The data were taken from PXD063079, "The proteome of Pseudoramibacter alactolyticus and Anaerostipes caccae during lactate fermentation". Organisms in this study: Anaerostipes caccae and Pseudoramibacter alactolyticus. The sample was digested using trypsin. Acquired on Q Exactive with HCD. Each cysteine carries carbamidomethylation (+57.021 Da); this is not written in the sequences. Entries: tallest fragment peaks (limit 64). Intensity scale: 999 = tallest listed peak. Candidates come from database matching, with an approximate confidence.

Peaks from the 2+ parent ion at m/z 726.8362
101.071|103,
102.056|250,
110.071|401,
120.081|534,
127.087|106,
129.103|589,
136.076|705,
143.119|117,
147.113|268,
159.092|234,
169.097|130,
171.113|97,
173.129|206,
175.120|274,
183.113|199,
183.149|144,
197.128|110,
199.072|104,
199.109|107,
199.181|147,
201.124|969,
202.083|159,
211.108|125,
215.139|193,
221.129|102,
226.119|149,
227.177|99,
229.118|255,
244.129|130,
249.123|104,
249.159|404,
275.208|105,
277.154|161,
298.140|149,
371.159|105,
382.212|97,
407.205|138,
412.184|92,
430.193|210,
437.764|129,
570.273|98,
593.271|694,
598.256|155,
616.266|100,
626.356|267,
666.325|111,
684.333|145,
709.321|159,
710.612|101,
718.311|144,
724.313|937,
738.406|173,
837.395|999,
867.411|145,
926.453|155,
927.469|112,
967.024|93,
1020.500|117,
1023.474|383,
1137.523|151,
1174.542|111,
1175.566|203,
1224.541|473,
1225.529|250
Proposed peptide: EVSNWLMGETMR 99%
Modifications: none
Monoisotopic mass: 1451.6537 Da
Bond coverage: 8 of 11
Protein match: Aspartyl/glutamyl-tRNA(Asn/Gln) amidotransferase subunit B (gatB, B0MG88)
Location: 343-354
Protein's organism: Anaerostipes caccae
Stretches of unproven order: E1-V2, G8-E9, T10-M11
What each peak is: 102.06 [a1]; 159.09 [immonium W]; 175.12 [y1]; 201.12 [a2]; 202.08 [int SN]; 211.11 [b2-H2O]; 229.12 [b2]; 298.14 [b3-H2O]; 407.21 [y3]; 412.18 [b4-H2O]; 430.19 [b4]; 593.27 [y5]; 598.26 [b5-H2O]; 616.27 [b5]; 718.31 [precursor-NH3(2+)]; 724.31 [y6]; 837.40 [y7]; 1023.47 [y8]; 1137.52 [y9]; 1224.54 [y10]